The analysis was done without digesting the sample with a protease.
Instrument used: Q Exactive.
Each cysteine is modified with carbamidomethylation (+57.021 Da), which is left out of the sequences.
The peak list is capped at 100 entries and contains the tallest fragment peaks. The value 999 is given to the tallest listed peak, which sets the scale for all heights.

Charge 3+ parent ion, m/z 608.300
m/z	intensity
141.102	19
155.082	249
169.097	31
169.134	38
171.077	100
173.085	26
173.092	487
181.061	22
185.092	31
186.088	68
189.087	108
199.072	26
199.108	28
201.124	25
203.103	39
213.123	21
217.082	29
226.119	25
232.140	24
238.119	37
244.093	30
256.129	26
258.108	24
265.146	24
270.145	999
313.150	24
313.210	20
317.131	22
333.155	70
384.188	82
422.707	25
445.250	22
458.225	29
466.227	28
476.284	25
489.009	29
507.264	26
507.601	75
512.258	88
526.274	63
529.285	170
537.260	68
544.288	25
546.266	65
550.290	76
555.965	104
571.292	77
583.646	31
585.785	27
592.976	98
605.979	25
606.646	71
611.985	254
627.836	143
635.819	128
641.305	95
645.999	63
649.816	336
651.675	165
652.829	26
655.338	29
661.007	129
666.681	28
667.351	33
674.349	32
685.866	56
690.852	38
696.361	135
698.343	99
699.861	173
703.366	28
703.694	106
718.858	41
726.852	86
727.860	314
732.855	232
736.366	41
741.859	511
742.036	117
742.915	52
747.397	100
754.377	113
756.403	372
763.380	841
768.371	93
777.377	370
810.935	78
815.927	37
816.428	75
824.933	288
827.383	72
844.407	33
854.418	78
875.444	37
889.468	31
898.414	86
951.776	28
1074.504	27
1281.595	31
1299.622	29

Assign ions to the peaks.
173.092 is y2 | 270.145 is y3 | 313.210 is b2 | 529.285 is b4 | 265.146 is b4(2+) | 844.407 is b6 | 422.707 is b6(2+) | 458.225 is b7(2+) | 585.785 is b10(2+) | 649.816 is b11(2+) | 698.343 is b12(2+) | 741.859 is b13(2+) | 777.377 is b14(2+) | 854.418 is b16(2+) | 155.082 is y2-H2O | 512.258 is b4-NH3 | 827.383 is b6-NH3 | 898.414 is b7-NH3 | 1281.595 is b11-NH3 | 641.305 is b11-NH3(2+) | 732.855 is b13-H2O(2+) | 768.371 is b14-H2O(2+) | 226.119 is APG internal | 238.119 is PTG-H2O internal | 256.129 is PTG internal | 313.150 is QPS internal | 384.188 is PTGQ internal

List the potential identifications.
RRTDWEAPTGQPSAPGP (99%)

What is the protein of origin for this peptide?
TBC1 domain family member 1 (Tbc1d1, Q60949, Mus musculus), residues 207 to 223.

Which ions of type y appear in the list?
y2 and y3.

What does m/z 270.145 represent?
Peak m/z 270.145 -> y3: the last 3 residues (PGP), charge 1+.